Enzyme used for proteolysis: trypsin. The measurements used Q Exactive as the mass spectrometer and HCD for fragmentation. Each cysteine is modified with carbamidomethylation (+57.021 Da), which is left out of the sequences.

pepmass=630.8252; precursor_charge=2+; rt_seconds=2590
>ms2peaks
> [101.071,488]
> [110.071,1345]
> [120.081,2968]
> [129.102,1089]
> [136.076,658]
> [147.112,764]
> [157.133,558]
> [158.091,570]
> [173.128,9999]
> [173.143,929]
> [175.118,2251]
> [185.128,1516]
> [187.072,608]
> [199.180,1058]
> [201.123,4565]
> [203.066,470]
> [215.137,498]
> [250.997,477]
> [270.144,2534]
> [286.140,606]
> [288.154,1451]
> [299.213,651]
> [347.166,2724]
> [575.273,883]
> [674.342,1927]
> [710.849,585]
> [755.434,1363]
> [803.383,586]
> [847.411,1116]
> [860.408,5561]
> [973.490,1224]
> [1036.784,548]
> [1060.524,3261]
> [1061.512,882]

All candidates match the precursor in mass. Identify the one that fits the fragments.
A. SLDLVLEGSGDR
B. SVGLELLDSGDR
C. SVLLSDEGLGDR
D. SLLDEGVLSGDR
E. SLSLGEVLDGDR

E; SLSLGEVLDGDR. b and y ions matched to peaks: 4 for A, 2 for B, 2 for C, 4 for D and 10 for E.

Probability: 0.99
Identified fragments: a2 = 173.13, y8 = 860.41, b2 = 201.12, y10 = 1060.52, y3 = 347.17, b3-H2O = 270.14, y1 = 175.12, y6 = 674.34, b3 = 288.15, y9 = 973.49, y5 = 575.27, internal GE = 187.07, internal GEV = 286.14, y7 = 803.38, y1-NH3 = 158.09